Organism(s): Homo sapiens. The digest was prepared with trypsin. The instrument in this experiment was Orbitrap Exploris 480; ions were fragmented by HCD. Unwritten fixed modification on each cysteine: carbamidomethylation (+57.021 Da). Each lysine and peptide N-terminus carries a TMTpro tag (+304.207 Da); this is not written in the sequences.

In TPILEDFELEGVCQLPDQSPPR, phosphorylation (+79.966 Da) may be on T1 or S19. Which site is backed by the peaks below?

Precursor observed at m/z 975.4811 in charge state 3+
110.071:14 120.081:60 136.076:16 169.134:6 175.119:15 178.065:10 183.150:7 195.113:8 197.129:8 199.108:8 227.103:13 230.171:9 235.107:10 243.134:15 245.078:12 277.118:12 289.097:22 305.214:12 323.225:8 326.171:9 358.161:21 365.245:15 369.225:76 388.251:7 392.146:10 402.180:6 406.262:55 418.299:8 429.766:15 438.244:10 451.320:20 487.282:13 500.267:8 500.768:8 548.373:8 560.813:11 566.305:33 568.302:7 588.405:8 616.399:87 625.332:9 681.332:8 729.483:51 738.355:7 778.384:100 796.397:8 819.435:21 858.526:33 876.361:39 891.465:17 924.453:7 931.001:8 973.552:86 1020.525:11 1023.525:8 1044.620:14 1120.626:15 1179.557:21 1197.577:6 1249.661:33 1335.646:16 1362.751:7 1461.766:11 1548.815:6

The modified site is S19, giving TPILEDFELEGVCQLPDQS[Phospho]PPR. The ion evidence from b1 at 406.262, b3 at 616.399 and b6 at 973.552 matches a modified S19 and not a modification on T1.

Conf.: 90%
Peak identities: y7-H3PO4 778.384 | b3 616.399 | b6 973.552 | y3 369.225 | Imm-F 120.081 | b1 406.262 | b4 729.483 | y7 876.361 | y5-H3PO4 566.305 | b8 1249.661 | b5 858.526 | internal-CQ 289.097 | internal-LED 358.161 | y10-H3PO4 1179.557 | y8-H3PO4 891.465 | y12-H3PO4 1335.646 | internal-LE 243.134 | b7 1120.626 | y1 175.119 | internal-FE 277.118 | intact tag 305.214 | internal-ED 245.078 | internal-EDF 392.146 | y4-H3PO4 438.244 | internal-LPD 326.171 | a3 588.405 | internal-PP 195.113 | y6-H3PO4 681.332 | internal-PILED 568.302 | b9 1362.751 | internal-CQL 402.180 | b11 1548.815